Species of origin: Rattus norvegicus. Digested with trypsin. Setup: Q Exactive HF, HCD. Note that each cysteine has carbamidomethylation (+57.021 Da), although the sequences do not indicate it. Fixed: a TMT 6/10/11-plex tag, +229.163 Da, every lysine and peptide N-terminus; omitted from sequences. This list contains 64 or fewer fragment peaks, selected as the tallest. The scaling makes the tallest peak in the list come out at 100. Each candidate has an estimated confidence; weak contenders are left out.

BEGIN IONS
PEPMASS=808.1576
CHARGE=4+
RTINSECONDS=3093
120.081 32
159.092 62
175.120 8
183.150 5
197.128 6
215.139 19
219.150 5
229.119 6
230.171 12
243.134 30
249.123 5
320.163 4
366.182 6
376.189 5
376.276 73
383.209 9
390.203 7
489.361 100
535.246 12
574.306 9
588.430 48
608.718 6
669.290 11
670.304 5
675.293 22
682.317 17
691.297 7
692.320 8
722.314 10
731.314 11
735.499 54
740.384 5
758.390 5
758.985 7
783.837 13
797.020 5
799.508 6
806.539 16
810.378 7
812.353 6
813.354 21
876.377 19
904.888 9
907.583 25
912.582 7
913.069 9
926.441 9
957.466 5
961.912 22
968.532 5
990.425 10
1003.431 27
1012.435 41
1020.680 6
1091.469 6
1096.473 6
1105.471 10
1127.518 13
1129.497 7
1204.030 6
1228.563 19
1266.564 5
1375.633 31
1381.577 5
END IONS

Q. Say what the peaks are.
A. y1 +K = 376.276 | y2 +L = 489.361 | y3 +V = 588.430 | y4 +F = 735.499 | y5 +A = 806.539 | y6 +T = 907.583 | y19(3+) = 758.390 | b6 = 810.378 | b9 +FGD = 1129.497 | b10 +H = 1266.564 | b11 +N[+0.9840] = 1381.577 | b11(2+) = 691.297 | b13(2+) +GQ = 783.837 | b14(2+) +G = 812.353 | b15(2+) +Q = 876.377 | b16(2+) +G = 904.888 | b17(2+) +N = 961.912 | b18(2+) +T = 1012.435 | b19(2+) +W = 1105.471 | b18-18(2+) = 1003.431 | b19-18(2+) = 1096.473 | b21-17(2+) = 1204.030 | internal LT-18 = 197.128 | internal LT = 215.139 | internal TAF = 320.163 | imm(F) = 120.081 | imm(W) = 159.092 | whole tag = 230.171

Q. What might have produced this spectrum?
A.
  DGSYSAFGDHN[+0.9840]GQGQGNTWLTAFVLK [98%]

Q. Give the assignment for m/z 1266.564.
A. The identity of the m/z 1266.564 peak is b10: the first 10 residues (DGSYSAFGDH), charge 1+.

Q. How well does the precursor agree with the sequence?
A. The calculated m/z equals 808.1543; accordingly, the error equals +4.1 ppm.

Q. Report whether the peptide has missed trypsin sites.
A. None present.

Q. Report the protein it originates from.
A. Alpha-1-inhibitor 3 (A1i3, P14046), residues 1025 to 1050; the same sequence is also encoded elsewhere (other genes: 3).